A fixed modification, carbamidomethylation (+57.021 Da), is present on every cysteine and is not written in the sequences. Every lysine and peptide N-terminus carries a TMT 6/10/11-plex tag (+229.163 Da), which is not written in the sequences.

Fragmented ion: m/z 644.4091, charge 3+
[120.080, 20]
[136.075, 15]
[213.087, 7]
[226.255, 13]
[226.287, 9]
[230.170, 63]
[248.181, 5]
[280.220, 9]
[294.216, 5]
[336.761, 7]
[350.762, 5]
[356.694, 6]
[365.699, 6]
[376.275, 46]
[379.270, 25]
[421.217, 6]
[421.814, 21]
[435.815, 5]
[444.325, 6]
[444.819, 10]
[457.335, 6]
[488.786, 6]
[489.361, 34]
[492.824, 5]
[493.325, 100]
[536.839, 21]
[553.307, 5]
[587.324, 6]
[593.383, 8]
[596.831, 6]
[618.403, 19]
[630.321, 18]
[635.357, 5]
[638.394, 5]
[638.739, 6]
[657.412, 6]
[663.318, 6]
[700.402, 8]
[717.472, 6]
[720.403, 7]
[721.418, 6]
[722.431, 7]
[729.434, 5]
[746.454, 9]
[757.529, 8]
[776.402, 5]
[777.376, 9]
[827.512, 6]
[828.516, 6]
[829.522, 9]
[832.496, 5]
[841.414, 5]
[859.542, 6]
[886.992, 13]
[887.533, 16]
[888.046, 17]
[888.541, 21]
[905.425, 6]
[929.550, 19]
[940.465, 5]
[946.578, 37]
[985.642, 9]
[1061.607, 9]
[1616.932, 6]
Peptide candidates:
* KLGIN(+0.98)SLQELK - 0.99
Formula: C79[13C]12H158N17[15N]3O24
Precursor error: -0.9 ppm
Backbone bonds with an ion: 10 of 10
Protein match: Tumor protein D52 (TPD52, P55327)
Protein positions: 110-120
Organism: Homo sapiens
Neutral mass: 1930.205 Da
Residues whose order the peaks leave open: none
Assignments:
230.170 intact tag
294.216 b1(2+)
350.762 b2(2+)
376.275 y1
379.270 b3(2+)
435.815 b4(2+)
489.361 y2
493.325 b5(2+)
536.839 b6(2+)
593.383 b7(2+)
618.403 y3
638.394 precursor-H2O(3+)
638.739 precursor-NH3(3+)
657.412 b8(2+)
729.434 y4-NH3
746.454 y4
757.529 b3
859.542 y5
929.550 y6-NH3
946.578 y6
985.642 b5
1061.607 y7

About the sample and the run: Sample source (organism): Homo sapiens. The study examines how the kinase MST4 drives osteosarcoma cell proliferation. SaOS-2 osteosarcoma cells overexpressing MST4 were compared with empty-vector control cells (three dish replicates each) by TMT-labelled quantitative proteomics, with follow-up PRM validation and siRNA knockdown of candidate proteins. Sample details: strain: SaOS-2; material: osteosarcoma cells; tmt mix: MST4 overexpression and empty vector control, three replicates each. For digestion, trypsin was used. Spectra were recorded on Orbitrap Fusion using HCD fragmentation.